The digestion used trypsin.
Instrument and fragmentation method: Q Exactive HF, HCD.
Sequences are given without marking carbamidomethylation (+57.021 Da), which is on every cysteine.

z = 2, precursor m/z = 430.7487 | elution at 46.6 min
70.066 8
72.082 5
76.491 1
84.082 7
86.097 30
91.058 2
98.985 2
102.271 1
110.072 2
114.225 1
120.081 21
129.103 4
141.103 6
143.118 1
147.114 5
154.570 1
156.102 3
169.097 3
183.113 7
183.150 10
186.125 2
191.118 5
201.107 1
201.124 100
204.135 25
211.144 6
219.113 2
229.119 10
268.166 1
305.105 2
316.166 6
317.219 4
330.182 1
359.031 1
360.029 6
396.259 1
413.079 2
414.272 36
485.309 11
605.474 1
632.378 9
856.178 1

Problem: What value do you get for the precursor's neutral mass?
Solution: It is 859.483 Da, since (m/z − 1.00728) × 2 gives that value.

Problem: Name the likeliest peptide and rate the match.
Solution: DLFAPIGK - 99%

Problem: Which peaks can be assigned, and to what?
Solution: 70.066 [immonium P], 84.082 [immonium K-NH3], 86.097 [immonium L/I], 120.081 [immonium F], 129.103 [y1-H2O], 141.103 [int AP-CO], 147.114 [y1], 169.097 [int AP], 183.150 [int PI-CO], 186.125 [y2-H2O], 191.118 [int FA-CO], 201.124 [a2], 204.135 [y2], 211.144 [int PI], 219.113 [int FA], 229.119 [b2], 268.166 [int PIG], 316.166 [int FAP], 317.219 [y3], 396.259 [y4-H2O], 414.272 [y4], 485.309 [y5], 632.378 [y6]

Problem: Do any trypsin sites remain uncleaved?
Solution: The peptide contains none.

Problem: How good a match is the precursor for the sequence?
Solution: The calculated value is m/z 430.7475, and the resulting error is +2.9 ppm.

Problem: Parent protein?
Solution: AB hydrolase-1 domain-containing protein (SMACR_05061, A0A8S8ZRK5), residues 9 to 16.

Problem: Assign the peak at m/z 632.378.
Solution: The ion observed at m/z 632.378 is y6. It represents the last 6 residues (FAPIGK), charge 1+.